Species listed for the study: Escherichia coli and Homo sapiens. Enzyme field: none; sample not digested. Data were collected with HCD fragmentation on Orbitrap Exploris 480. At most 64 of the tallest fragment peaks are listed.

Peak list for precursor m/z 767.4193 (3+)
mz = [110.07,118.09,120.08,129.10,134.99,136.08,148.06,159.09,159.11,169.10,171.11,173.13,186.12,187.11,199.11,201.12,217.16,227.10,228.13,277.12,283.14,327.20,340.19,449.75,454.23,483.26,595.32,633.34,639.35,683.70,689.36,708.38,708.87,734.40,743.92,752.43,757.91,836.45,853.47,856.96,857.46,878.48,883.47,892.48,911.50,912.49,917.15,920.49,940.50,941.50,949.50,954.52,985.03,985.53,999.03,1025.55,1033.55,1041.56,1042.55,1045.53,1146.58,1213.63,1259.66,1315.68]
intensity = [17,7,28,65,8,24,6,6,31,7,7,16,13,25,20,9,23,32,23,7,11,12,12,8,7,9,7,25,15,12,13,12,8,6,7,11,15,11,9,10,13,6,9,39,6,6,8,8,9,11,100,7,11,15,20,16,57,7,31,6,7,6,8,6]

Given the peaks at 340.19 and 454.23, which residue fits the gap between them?
gap=114.04; residue=asparagine (N); residue mass=114.04

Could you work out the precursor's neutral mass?
Neutral mass: 2299.236 Da; formula: (m/z − 1.00728) × 3.

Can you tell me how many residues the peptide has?
22 residues.

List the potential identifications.
* PELNGKLTGMAFRVPTANVSVV: confident, 99%

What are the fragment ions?
mz,ion
118.09,y1+
217.16,y2+
227.10,b2+
340.19,b3+
454.23,b4+
639.35,b6+
752.43,b7+
708.38,b13++
757.91,b14++
856.96,b16++
892.48,b17++
949.50,b18++
999.03,b19++
1042.55,b20++
836.45,b8-NH3+
940.50,b18-H2O++
1033.55,b20-H2O++
199.11,a2+
159.11,internal VS-CO
169.10,internal VS-H2O
186.12,internal GK
187.11,internal VS
228.13,internal LN
120.08,immonium F
857.46,b16++ isotope

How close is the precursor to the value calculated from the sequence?
The theoretical m/z is 767.4192, which gives an error of +0.1 ppm.

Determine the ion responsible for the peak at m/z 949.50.
At m/z 949.50 the ion is b18++, which denotes the first 18 residues (PELNGKLTGMAFRVPTAN), charge 2+.